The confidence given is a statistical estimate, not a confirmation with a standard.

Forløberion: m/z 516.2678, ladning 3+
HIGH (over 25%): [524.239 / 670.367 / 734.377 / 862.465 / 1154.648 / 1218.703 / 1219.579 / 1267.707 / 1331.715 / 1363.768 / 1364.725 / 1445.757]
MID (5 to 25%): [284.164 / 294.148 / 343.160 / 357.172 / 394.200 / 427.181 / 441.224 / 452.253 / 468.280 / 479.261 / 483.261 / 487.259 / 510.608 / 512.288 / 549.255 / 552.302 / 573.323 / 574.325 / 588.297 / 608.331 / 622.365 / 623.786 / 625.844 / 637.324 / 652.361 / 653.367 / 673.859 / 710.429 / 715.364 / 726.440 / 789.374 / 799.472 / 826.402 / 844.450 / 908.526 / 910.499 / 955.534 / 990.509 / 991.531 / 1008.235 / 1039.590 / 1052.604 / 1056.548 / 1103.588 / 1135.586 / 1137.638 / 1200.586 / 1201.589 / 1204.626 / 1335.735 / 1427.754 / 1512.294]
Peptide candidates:
1. TNLDLQKPLETM[Oxidation]K, probability 99%
Modified residues: oxidation on M12
Monoisotopic mass: 1545.8072 Da
Share of listed intensity explained: 40%
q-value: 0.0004
Observed mass: 1545.782 Da
Residues whose order the peaks leave open: L3-D4, L5-Q6, E10-T11, M12-K13
Explained peaks: 294.148 is y2, 343.160 is NLD internal, 427.181 is b4-NH3, 468.280 is KPLE internal, 487.259 is y8-NH3^2, 510.608 is precursor-NH3^3, 512.288 is b9^2, 524.239 is y4, 552.302 is y9^2, 573.323 is y5-CH4SO, 637.324 is y5, 734.377 is y6, 844.450 is y7-H2O, 862.465 is y7, 910.499 is b8, 1135.586 is b10-NH3, 1331.715 is y11, 1427.754 is y12-H2O, 1445.757 is y12

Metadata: Protease for the digest: trypsin. Instrument: timsTOF Pro.